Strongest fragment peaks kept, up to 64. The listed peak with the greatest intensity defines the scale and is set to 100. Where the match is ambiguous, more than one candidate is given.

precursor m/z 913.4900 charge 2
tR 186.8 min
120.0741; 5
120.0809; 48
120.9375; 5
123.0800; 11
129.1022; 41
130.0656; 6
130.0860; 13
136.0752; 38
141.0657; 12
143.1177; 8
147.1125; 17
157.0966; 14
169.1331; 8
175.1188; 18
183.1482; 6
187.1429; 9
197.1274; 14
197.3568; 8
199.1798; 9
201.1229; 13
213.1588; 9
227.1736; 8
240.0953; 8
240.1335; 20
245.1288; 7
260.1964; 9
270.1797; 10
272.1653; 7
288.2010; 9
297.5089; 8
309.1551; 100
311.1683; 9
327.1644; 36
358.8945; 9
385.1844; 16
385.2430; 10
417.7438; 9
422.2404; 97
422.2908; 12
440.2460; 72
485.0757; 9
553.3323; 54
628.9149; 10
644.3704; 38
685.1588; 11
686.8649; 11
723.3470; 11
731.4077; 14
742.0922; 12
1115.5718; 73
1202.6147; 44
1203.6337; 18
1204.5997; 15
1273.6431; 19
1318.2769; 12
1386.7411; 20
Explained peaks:
147.1125 y1
260.1964 y2
644.3704 y5
731.4077 y6
1115.5718 y9
1202.6147 y10
1273.6431 y11
1386.7411 y12
141.0657 b1
240.1335 b2
327.1644 b3
440.2460 b4
553.3323 b5
129.1022 y1-H2O
130.0860 y1-NH3
309.1551 b3-H2O
422.2404 b4-H2O
199.1798 int. LL-CO
201.1229 int. SL
227.1736 int. LL
385.1844 int. PWT
385.2430 int. SLLA
Ranked matches:
1. (carb)-PVSLLASPWTSPTWLK | 99%
Calculated mass: 1824.9774 Da | Matched intensity: 65% | Backbone bonds with an ion: 11 of 15 | From protein: Lysosomal acid glucosylceramidase (GBA1, P04062) | Location: 210-225 | Taxon: Homo sapiens | Order not shown by the fragments: P8-T10, P12-W14

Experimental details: Sample source (organism): Homo sapiens. Recorded for this sample: run type: fraction series; strain: HEK293; material: cells; dose: 1 mg peptide; fraction: 04. Digestion of the proteins employed trypsin. Fragment ions were generated by HCD.